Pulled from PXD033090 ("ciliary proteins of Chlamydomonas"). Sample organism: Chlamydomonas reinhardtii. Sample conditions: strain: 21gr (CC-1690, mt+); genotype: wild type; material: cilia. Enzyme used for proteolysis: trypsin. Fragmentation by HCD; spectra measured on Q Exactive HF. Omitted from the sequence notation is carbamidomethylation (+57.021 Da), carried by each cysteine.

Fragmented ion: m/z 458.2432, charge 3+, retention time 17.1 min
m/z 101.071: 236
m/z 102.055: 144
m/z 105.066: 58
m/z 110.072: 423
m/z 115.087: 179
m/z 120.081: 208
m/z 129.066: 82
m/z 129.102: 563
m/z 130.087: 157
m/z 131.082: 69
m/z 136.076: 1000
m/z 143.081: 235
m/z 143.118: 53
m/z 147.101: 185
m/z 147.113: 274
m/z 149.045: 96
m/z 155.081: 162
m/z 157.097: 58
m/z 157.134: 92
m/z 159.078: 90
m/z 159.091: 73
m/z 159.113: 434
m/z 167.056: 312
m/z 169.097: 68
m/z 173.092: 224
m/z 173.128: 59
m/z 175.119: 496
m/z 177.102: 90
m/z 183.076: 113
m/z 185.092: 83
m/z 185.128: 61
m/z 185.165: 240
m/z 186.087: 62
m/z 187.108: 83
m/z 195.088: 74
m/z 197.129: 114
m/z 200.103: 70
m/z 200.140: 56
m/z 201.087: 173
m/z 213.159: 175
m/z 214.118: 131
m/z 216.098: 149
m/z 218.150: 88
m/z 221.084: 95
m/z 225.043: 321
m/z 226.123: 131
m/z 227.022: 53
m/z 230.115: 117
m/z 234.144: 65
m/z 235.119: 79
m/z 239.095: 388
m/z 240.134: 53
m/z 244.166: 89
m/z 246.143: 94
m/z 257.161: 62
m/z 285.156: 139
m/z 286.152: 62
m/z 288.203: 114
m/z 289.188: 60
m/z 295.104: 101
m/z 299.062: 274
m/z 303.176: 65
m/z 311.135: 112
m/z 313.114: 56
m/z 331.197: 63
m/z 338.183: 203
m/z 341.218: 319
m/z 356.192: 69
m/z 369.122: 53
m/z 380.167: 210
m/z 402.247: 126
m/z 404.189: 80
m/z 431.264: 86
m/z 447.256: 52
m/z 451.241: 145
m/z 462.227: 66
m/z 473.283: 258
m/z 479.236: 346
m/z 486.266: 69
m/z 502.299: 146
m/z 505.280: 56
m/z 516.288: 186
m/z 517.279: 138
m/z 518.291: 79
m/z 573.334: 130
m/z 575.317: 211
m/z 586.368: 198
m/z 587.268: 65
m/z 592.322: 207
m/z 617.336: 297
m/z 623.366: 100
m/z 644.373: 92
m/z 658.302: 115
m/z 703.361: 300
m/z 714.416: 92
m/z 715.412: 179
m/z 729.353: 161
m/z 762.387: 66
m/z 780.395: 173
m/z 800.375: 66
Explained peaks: y(1)-H2O 129.10 | y(1) 147.11 | y(9) 715.41 | y(1)-NH3 130.09 | y(6) 502.30 | imm E 102.06 | y(7) 573.33 | b(6) 658.30 | y(8) 644.37 | y(2) 218.15 | y(5) 431.26 | b(8) 800.38 | b(5) 587.27 | y(3) 289.19 | b(2) 200.14
Candidate: KAEEEAAAAAAAAAK (fairly high)
PTMs: none
Chemical formula: C57H97N17O22
Calculated monoisotopic mass: 1371.6994 Da
Error: +6.1 ppm
Backbone bonds with an ion: 10 of 14
Source protein: Uncharacterized protein (CHLRE_11g482001v5, A0A2K3D8S7)
Residues: 109-123
Protein's organism: Chlamydomonas reinhardtii
Neutral mass: 1371.708 Da
Stretches of unproven order: K1-A2